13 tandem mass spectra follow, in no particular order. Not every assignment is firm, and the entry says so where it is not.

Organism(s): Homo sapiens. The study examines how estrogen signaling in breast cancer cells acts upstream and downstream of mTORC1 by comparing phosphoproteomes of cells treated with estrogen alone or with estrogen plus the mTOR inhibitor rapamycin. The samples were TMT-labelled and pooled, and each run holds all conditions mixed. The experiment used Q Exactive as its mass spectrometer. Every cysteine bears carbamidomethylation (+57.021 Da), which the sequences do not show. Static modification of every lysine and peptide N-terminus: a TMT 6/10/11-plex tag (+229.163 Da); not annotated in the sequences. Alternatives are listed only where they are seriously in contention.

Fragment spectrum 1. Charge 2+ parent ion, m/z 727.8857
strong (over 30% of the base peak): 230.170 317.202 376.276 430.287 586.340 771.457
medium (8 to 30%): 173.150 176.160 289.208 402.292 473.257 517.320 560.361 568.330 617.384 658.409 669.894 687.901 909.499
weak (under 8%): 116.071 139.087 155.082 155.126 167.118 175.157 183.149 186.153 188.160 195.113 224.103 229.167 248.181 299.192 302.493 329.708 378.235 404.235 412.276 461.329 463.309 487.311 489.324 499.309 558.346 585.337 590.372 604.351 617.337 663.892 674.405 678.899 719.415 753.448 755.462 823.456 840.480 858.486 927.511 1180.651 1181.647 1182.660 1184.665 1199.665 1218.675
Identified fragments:
  376.276 y1
  463.309 y2
  560.361 y3
  617.384 y4
  674.405 y5
  771.457 y6
  317.202 b1
  430.287 b2
  517.320 b3
  753.448 y6-H2O
  840.480 y7-H3PO4
  927.511 y8-H3PO4
  412.276 b2-H2O
  499.309 b3-H2O
  586.340 b4-H3PO4
  289.208 a1
  402.292 a2
  489.324 a3
  678.899 parent-H3PO4++
  155.082 PG internal
  230.170 whole tag
What it could be:
  SLSS[Phospho]PGGPSK - secure

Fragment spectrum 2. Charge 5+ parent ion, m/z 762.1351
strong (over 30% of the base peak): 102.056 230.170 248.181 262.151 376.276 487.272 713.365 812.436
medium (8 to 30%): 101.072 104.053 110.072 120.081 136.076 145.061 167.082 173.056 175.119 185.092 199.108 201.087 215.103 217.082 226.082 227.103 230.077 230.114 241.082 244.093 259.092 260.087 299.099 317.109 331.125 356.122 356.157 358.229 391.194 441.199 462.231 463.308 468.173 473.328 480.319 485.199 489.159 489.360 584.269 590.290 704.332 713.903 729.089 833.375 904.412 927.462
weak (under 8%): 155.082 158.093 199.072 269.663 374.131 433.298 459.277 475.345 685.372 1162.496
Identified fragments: -
What it could be: no confident match

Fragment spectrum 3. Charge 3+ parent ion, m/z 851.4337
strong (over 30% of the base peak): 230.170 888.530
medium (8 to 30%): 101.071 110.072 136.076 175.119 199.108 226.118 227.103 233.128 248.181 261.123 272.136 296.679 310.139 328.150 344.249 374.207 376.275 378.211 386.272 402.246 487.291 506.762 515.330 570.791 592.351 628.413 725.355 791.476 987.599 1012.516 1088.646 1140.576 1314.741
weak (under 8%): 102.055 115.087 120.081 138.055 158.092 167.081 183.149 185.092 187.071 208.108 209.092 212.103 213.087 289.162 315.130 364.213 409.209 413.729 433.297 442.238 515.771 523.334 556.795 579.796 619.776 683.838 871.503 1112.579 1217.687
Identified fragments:
  175.119 y1
  289.162 y2
  402.246 y3
  515.330 y4
  628.413 y5
  791.476 y6
  888.530 y7
  987.599 y8
  1088.646 y9
  1217.687 y10
  1314.741 y11
  386.272 b1
  523.334 b2
  619.776 b8++
  158.092 y1-NH3
  272.136 y2-NH3
  871.503 y7-NH3
  592.351 b3-H3PO4
  296.679 b3-H3PO4++
  378.211 b4-H3PO4++
  413.729 b5-H3PO4++
  442.238 b6-H3PO4++
  1012.516 b7-H3PO4
  506.762 b7-H3PO4++
  1140.576 b8-H3PO4
  570.791 b8-H3PO4++
  683.838 b10-H3PO4++
  187.071 GE internal
  199.108 PE-CO internal
  209.092 PE-H2O internal
  226.118 QP internal
  227.103 PE internal
  233.128 PY-CO internal
  261.123 PY internal
  310.139 PET-H2O internal
  315.130 GEQ internal
  328.150 PET internal
  374.207 PYL internal
  487.291 PYLL internal
  101.071 imm Q
  102.055 imm E
  110.072 imm H
  136.076 imm Y
  230.170 whole tag
What it could be:
  RHS[Phospho]YAGEQPETVPYLLLNR - secure

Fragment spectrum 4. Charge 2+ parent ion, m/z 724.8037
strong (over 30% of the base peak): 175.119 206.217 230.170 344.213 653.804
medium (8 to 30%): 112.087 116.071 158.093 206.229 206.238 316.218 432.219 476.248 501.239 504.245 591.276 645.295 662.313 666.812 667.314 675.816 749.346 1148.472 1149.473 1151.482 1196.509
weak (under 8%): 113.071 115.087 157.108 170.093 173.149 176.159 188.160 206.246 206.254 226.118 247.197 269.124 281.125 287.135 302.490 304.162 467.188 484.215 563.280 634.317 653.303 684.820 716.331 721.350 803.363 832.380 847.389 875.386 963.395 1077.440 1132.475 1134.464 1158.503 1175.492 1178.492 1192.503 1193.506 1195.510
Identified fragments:
  175.119 y1
  304.162 y2
  432.219 y3
  344.213 b1
  504.245 b2
  591.276 b3
  662.313 b4
  749.346 b5
  157.108 y1-H2O
  158.093 y1-NH3
  287.135 y2-NH3
  501.239 y4-H3PO4
  847.389 y8-H3PO4
  832.380 b6-H2O
  316.218 a1
  476.248 a2
  563.280 a3
  634.317 a4
  721.350 a5
  675.816 parent-H3PO4++
  112.087 imm R-NH3
  230.170 whole tag
What it could be:
  NCSASTS[Phospho]QER - probable
  NCSAST[Phospho]SQER - outside chance
These differ only in where the modification sits.

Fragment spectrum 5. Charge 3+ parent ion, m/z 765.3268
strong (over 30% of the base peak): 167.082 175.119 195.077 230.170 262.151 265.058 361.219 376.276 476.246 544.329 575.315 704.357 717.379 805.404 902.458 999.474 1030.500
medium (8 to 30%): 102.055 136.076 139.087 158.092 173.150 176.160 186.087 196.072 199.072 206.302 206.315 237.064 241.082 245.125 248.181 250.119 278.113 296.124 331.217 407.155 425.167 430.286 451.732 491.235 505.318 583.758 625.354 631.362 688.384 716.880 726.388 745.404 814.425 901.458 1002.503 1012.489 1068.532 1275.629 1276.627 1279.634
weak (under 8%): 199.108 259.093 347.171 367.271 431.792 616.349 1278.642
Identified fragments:
  175.119 y1
  262.151 y2
  361.219 y3
  476.246 y4
  575.315 y5
  704.357 y6
  805.404 y7
  902.458 y8
  451.732 y8++
  583.758 y10++
  331.217 b1
  430.286 b2
  544.329 b3
  631.362 b4
  688.384 b5
  745.404 b6
  158.092 y1-NH3
  245.125 y2-NH3
  1068.532 y10-H3PO4
  814.425 b7-H3PO4
  901.458 b8-H3PO4
  1030.500 b9-H3PO4
  199.108 PT internal
  237.064 PS[Phospho]-CO internal
  265.058 PS[Phospho] internal
  102.055 imm E
  230.170 whole tag
What it could be:
  TVNSGGS[Phospho]SEPS[Phospho]PTEVDVSR - uncertain
  TVNSGGSS[Phospho]EPS[Phospho]PTEVDVSR - uncertain
These differ only in where the modification sits.

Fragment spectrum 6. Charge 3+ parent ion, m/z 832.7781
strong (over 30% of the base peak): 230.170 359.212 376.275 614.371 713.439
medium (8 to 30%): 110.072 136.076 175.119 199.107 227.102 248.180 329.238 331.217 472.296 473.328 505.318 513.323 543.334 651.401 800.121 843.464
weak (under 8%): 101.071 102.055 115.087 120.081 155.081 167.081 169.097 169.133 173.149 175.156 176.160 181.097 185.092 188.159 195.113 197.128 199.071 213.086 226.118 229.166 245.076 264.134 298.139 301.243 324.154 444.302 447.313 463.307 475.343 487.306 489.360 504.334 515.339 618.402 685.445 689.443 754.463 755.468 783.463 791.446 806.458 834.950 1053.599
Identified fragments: -
What it could be: none found

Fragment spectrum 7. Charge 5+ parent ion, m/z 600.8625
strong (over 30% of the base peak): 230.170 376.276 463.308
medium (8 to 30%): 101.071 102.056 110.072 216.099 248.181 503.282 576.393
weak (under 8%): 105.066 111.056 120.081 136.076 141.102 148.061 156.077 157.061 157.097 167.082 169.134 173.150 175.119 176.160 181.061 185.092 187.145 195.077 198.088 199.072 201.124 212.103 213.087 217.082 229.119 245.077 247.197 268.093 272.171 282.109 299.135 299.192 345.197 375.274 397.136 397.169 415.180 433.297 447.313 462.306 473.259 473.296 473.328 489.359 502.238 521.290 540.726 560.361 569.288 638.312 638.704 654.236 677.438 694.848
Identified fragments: -
What it could be: no reliable match

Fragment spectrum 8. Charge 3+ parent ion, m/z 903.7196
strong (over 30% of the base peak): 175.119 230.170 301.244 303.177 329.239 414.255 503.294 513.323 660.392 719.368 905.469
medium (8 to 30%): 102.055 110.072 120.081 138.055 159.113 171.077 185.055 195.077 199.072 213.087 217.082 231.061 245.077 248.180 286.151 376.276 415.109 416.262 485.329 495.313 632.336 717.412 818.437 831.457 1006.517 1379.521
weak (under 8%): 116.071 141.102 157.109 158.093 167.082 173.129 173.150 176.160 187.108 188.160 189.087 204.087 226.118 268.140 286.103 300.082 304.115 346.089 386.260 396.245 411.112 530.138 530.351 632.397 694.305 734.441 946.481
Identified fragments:
  175.119 y1
  303.177 y2
  416.262 y3
  503.294 y4
  632.336 y5
  719.368 y6
  818.437 y7
  905.469 y8
  1006.517 y9
  414.255 b2
  513.323 b3
  660.392 b4
  717.412 b5
  831.457 b6
  946.481 b7
  157.109 y1-H2O
  158.093 y1-NH3
  286.151 y2-NH3
  396.245 b2-H2O
  495.313 b3-H2O
  386.260 a2
  485.329 a3
  632.397 a4
  159.113 SV-CO internal
  171.077 TS-H2O internal
  187.108 SV internal
  189.087 TS internal
  199.072 SE-H2O internal
  217.082 SE internal
  231.061 DD internal
  245.077 DE internal
  286.103 SES-H2O internal
  304.115 SES internal
  346.089 DDD internal
  102.055 imm E
  120.081 imm F
  230.170 whole tag
What it could be:
  PSVFGNDS[Phospho]DDDDETSVSESLQR via the M+1 peak - secure

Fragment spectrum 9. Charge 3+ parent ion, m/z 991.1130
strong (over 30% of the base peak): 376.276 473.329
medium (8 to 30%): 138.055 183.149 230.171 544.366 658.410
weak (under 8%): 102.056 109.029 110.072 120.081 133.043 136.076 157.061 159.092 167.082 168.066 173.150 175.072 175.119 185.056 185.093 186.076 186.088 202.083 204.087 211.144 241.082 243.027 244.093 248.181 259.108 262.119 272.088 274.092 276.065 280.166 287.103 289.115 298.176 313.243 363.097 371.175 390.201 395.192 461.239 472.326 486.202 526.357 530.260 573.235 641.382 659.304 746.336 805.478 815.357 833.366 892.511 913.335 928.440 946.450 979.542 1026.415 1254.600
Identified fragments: -
What it could be: unassigned

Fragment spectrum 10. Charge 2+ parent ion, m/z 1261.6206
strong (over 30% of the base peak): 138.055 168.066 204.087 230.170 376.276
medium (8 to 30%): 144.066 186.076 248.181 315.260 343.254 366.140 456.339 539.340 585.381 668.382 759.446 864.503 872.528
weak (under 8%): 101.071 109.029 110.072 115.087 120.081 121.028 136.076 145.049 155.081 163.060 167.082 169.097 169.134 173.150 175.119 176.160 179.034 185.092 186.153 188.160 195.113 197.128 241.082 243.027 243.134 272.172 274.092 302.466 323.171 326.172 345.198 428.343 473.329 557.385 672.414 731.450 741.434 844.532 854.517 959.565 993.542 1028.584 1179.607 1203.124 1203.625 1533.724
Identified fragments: -
What it could be: unassigned

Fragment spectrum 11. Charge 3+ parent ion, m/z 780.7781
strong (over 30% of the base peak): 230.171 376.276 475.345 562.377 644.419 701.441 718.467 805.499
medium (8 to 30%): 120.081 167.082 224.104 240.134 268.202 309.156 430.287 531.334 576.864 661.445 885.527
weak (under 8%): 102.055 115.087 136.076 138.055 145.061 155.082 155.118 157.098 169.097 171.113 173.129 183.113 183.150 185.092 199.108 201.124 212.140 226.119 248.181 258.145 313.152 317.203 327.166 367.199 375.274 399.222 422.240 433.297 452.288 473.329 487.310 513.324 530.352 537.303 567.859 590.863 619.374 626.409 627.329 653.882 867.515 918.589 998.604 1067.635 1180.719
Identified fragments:
  376.276 y1
  475.345 y2
  562.377 y3
  661.445 y4
  718.467 y5
  805.499 y6
  918.589 y7
  317.203 b1
  430.287 b2
  531.334 b3
  644.419 b4
  701.441 b5
  885.527 b7
  998.604 b8
  513.324 b3-H2O
  626.409 b4-H2O
  867.515 b7-H2O
  1067.635 b9-H3PO4
  1180.719 b10-H3PO4
  145.061 GS internal
  155.082 GP internal
  157.098 GV internal
  167.082 PS-H2O internal
  171.113 LG internal
  173.129 SL-CO internal
  183.113 SL-H2O internal
  185.092 PS internal
  201.124 SL internal
  240.134 LGS-H2O internal
  258.145 LGS internal
  230.171 whole tag
What it could be:
  SLTLGPSLS[Phospho]LGSISGVSVK - probable

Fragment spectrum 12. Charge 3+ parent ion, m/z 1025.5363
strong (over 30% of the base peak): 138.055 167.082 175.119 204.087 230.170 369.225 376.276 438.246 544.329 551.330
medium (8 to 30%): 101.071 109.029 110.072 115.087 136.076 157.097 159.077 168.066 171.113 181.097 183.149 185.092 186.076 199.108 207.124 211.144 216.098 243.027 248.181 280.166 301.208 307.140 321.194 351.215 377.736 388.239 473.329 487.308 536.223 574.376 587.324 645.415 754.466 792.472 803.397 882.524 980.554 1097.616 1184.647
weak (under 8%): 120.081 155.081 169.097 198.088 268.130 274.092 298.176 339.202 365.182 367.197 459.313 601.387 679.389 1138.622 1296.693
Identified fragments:
  175.119 y1
  369.225 y3
  536.223 y4
  301.208 b1
  388.239 b2
  487.308 b3
  544.329 b4
  754.466 b6
  882.524 b7
  1097.616 b10
  1184.647 b11
  351.215 y3-H2O
  438.246 y4-H3PO4
  551.330 y5-H3PO4
  679.389 y6-H3PO4
  792.472 y7-H3PO4
  980.554 y9-H3PO4
  1138.622 y11-H3PO4
  1296.693 y13-H3PO4
  459.313 a3
  198.088 SGA-H2O internal
  216.098 SGA internal
  280.166 PSI-H2O internal
  298.176 PSI internal
  339.202 PLQ internal
  101.071 imm Q
  230.170 whole tag
What it could be:
  ASVGPLQSGASPTPSISASASTLQLS[Phospho]PPR via the M+1 peak - probable

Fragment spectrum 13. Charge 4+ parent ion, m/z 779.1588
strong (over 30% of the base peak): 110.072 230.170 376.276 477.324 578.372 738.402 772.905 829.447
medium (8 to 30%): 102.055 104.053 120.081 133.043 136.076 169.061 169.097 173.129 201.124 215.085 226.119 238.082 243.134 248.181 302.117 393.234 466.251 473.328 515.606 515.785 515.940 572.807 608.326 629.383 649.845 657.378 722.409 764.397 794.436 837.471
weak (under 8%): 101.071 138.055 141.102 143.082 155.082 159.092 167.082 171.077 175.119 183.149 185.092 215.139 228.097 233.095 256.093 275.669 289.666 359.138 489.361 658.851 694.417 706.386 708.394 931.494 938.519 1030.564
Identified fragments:
  376.276 y1
  477.324 y2
  578.372 y3
  738.402 y4
  837.471 y5
  938.519 y6
  657.378 b4
  794.436 b5
  931.494 b6
  466.251 b6++
  1030.564 b7
  515.785 b7++
  572.807 b8++
  608.326 b9++
  658.851 b10++
  772.905 b12++
  515.606 b12+++
  829.447 b13++
  649.845 b10-H2O++
  706.386 b11-H2O++
  764.397 b12-NH3++
  629.383 a4
  173.129 TV-CO internal
  201.124 TV internal
  215.085 MT-H2O internal
  215.139 TL internal
  233.095 MT internal
  243.134 IE internal
  102.055 imm E
  104.053 imm M
  110.072 imm H
  133.043 imm C(cam)
  230.170 whole tag
  515.940 b12+++ isotope
What it could be:
  ALNEHHVNATLDLIEGSMTVCTTK via the M+1 peak - secure